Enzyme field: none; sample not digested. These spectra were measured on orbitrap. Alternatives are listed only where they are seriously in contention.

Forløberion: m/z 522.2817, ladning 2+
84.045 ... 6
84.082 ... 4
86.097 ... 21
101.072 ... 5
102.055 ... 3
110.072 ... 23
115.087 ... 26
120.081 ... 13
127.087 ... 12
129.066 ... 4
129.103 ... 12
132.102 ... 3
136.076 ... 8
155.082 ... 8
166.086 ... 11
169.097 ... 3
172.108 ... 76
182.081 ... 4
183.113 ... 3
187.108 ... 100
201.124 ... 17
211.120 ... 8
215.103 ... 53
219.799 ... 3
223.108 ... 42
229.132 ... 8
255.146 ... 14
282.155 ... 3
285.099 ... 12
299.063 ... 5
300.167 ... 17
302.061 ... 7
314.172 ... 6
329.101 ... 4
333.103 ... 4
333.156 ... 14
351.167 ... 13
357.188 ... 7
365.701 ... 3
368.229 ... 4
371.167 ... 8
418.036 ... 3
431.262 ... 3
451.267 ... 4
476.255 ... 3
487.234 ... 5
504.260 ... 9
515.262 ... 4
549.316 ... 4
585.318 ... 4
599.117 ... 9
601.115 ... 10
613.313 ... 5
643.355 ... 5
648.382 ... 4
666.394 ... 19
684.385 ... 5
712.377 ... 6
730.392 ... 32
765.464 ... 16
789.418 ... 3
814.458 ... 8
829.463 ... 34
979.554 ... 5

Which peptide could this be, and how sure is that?
- DVVSKM[Oxidation]LHV, probability 0.99

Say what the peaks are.
187.108 -> a2 | 215.103 -> b2 | 829.463 -> y7 | 730.392 -> y6 | 110.072 -> immonium H | 86.097 -> immonium L/I | 666.394 -> y6-64 | 765.464 -> y7-64 | 255.146 -> y2 | 357.188 -> y6-17(2+) | 712.377 -> y6-18 | 314.172 -> b3 | 643.355 -> y5 | 515.262 -> y4 | 84.082 -> immonium K-17 | 368.229 -> y3 | 451.267 -> y4-64 | 789.418 -> b7 | 365.701 -> y6(2+) | 476.255 -> SKM[Oxidation]L internal

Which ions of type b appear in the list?
b2, b3 and b7.